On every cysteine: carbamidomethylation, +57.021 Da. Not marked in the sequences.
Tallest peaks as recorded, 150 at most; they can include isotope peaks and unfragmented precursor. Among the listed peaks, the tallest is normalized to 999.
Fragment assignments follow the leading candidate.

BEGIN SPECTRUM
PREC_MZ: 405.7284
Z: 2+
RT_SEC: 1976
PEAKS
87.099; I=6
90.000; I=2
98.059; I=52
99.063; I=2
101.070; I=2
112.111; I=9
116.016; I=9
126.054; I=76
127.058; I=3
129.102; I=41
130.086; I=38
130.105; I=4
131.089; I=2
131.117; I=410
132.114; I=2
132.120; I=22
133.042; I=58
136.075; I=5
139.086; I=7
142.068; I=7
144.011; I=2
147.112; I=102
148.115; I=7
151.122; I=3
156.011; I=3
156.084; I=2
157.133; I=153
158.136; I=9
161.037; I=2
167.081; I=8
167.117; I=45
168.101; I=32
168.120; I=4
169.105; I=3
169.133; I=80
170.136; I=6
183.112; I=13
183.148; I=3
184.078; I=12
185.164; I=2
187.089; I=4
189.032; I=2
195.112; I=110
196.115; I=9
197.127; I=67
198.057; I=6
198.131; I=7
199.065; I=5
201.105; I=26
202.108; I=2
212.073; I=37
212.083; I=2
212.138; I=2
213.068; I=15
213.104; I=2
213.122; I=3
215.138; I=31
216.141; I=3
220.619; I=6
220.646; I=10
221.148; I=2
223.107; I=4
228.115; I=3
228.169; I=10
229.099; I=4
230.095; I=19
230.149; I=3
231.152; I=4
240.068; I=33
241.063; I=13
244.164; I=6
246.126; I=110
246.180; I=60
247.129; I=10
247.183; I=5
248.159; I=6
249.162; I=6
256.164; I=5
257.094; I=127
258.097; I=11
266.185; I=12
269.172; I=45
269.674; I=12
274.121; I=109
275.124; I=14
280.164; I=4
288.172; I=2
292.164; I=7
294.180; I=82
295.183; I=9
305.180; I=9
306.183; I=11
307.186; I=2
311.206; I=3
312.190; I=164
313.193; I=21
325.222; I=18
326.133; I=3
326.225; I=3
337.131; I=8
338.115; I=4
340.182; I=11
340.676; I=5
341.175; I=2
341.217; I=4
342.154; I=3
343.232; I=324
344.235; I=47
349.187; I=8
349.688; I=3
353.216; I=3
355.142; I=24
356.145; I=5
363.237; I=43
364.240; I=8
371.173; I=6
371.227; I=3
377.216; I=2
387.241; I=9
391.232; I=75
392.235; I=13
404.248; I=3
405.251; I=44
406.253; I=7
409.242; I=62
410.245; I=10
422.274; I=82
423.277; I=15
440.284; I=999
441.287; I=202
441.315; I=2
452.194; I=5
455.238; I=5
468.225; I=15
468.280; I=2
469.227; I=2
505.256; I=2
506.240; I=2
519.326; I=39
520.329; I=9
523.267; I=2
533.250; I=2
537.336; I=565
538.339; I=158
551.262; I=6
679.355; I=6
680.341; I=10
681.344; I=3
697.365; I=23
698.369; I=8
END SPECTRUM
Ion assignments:
y(1)+: 147.112
y(2)+: 246.180
y(3)+: 343.232
y(4)+: 440.284
y(4)++: 220.646
y(5)+: 537.336
y(5)++: 269.172
y(6)+: 697.365
y(6)++: 349.187
b(2)+: 274.121
b(3)+: 371.173
b(4)+: 468.225
y(1)-H2O+: 129.102
y(1)-NH3+: 130.086
y(2)-H2O+: 228.169
y(3)-H2O+: 325.222
y(4)-H2O+: 422.274
y(6)-NH3+: 680.341
y(6)-NH3++: 340.676
a(2)+: 246.126
internal PP-CO: 167.117
internal PV-CO: 169.133
internal PP: 195.112
internal PV: 197.127
internal PPP: 292.164
internal PPV: 294.180
internal CPP: 355.142
internal PPPV: 391.232
internal CPPP: 452.194
imm C(cam): 133.042
y(1)-H2O+ M+1: 130.105
y(1)-NH3+ M+1: 131.089
y(1)+ M+1: 148.115
internal PP-CO M+1: 168.120
internal PV-CO M+1: 170.136
internal PP M+1: 196.115
internal PV M+1: 198.131
y(4)++ M+1: 221.148
a(2)+ M+1: 247.129
y(2)+ M+1: 247.183
y(5)++ M+1: 269.674
b(2)+ M+1: 275.124
internal PPV M+1: 295.183
y(3)-H2O+ M+1: 326.225
y(6)-NH3++ M+1: 341.175
y(3)+ M+1: 344.235
y(6)++ M+1: 349.688
internal CPP M+1: 356.145
internal PPPV M+1: 392.235
y(4)-H2O+ M+1: 423.277
y(4)+ M+1: 441.287
b(4)+ M+1: 469.227
y(5)+ M+1: 538.339
y(6)-NH3+ M+1: 681.344
y(6)+ M+1: 698.369
Peptide call: LCPPPVK
Posterior probability: 0.99
Modified residues: only the fixed ones; Theoretical neutral mass: 809.4469 Da; Precursor mass error: -5.8 ppm; Backbone bonds with an ion: 6 of 6; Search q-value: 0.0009; Neutral mass: 809.442 Da

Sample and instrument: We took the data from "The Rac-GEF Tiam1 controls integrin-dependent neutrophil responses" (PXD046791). Sample: Mus musculus. Enzyme used for proteolysis: trypsin. Instrument used: Orbitrap Fusion Lumos. Fragmentation used: HCD.